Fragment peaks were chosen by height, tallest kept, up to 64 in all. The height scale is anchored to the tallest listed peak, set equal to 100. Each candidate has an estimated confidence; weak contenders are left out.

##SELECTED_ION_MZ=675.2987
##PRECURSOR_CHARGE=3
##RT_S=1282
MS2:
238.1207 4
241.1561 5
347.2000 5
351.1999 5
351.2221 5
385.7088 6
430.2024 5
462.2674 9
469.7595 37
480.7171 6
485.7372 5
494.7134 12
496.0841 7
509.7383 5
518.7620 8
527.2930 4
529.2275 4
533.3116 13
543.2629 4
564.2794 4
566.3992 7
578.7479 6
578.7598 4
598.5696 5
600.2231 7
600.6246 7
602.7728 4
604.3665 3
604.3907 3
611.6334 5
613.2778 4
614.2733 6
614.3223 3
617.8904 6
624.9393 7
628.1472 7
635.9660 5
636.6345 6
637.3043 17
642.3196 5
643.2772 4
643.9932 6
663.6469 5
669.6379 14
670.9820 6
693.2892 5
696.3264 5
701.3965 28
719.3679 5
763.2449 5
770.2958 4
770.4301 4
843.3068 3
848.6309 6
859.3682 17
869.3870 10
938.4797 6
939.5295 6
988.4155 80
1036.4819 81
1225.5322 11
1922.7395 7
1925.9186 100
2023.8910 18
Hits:
1. LREQDC(cam)GEPAS(ph)PAASISR, highly likely, 90%
Calculated monoisotopic mass: 2022.8830 Da | Precursor error: -4.3 ppm | Backbone bonds with an ion: 8 of 17 | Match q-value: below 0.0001
Identified fragments: 351.1999 -> y7++, 385.7088 -> y8-H3PO4++, 462.2674 -> y4+, 469.7595 -> y10-H3PO4++, 494.7134 -> b8++, 509.7383 -> y10-H2O++, 527.2930 -> b4+, 533.3116 -> y5+, 578.7598 -> b10++, 602.7728 -> y12-H2O++, 614.3223 -> a5+, 642.3196 -> b5+, 701.3965 -> y7+, 859.3682 -> b7+, 988.4155 -> b8+, 1036.4819 -> y10+, 1225.5322 -> b11-H3PO4+, 2023.8910 -> precursor+

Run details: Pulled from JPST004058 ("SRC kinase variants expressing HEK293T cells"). The sample derives from Homo sapiens. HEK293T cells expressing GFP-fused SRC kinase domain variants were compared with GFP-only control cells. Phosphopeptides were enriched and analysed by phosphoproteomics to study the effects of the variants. The digest was prepared with trypsin.